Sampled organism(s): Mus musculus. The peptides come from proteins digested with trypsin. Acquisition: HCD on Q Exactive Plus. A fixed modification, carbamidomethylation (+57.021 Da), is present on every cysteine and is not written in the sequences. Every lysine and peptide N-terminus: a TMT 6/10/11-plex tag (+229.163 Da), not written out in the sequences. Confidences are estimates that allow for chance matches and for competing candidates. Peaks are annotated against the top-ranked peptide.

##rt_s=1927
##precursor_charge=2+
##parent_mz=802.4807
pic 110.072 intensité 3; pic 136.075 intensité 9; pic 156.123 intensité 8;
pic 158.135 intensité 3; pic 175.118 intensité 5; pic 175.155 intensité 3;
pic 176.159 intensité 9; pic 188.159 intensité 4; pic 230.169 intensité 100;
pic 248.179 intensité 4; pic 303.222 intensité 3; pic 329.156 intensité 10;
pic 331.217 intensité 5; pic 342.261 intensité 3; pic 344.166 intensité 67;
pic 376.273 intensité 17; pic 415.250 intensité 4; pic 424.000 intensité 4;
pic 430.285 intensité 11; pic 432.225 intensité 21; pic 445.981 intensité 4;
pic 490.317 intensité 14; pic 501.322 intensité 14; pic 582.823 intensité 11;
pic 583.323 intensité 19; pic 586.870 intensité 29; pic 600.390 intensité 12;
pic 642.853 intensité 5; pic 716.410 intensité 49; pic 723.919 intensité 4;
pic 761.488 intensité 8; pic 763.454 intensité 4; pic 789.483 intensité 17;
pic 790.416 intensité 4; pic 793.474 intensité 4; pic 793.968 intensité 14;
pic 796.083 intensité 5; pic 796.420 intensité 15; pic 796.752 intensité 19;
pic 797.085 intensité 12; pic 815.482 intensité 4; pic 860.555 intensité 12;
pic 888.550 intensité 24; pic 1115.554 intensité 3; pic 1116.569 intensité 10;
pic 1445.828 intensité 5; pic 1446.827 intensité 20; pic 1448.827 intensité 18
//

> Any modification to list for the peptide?
No modification to report.

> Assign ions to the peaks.
y1: 376.273
y2: 490.317
y4: 716.410
y5: 815.482
y6++: 586.870
b2: 432.225
b3: 789.483
b4: 888.550
a3: 761.488
a4: 860.555
prec-H2O++: 793.474
prec-NH3++: 793.968
intact tag: 230.169

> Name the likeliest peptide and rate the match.
SDKVPENK (prob. 0.95)

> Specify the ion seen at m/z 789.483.
The annotation at m/z 789.483 is b3, which stands for the first 3 residues (SDK), charge 1+.

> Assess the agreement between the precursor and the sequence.
The m/z should be 802.4848 in theory, so the error is -5.1 ppm.

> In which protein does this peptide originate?
Coatomer subunit gamma-2 (Copg2, Q9QXK3), residues 813 to 820; the same sequence is also encoded elsewhere (other genes: 1).